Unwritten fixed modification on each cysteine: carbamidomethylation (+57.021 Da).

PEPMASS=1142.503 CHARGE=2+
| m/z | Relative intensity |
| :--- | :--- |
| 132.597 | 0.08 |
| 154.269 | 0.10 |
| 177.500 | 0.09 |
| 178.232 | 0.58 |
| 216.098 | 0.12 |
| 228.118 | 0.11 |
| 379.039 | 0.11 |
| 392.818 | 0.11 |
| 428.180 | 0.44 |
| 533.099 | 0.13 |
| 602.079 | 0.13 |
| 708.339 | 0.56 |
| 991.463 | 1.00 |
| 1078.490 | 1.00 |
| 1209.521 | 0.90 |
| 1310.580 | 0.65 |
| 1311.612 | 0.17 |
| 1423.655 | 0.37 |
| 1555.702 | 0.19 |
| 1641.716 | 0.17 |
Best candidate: SQPTNDSMLTMSPADANYQGR (0.90)
Calculated monoisotopic mass: 2282.9896 Da | Cleavages seen: 8 of 20 | Source protein: Nuclear pore complex protein Nup154 (LOC113504413, A0A7E5WNZ7) | Protein's organism: Trichoplusia ni
Explained peaks:
  216.098 b2
  708.339 y6
  991.463 y9
  1078.490 y10
  1209.521 y11
  1310.580 y12
  1423.655 y13
  1641.716 y15

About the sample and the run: Organisms in this study: Spodoptera frugiperda and Trichoplusia ni. Recorded for this sample: strain: High Five; material: cells; extract: tryptic peptides, high pH reversed-phase prefractionated; method: MaxQuant Andromeda peak list, HCD FTMS. Proteins were subjected to digestion with trypsin. Charge deconvolution was applied to those fragments whose charge was readable.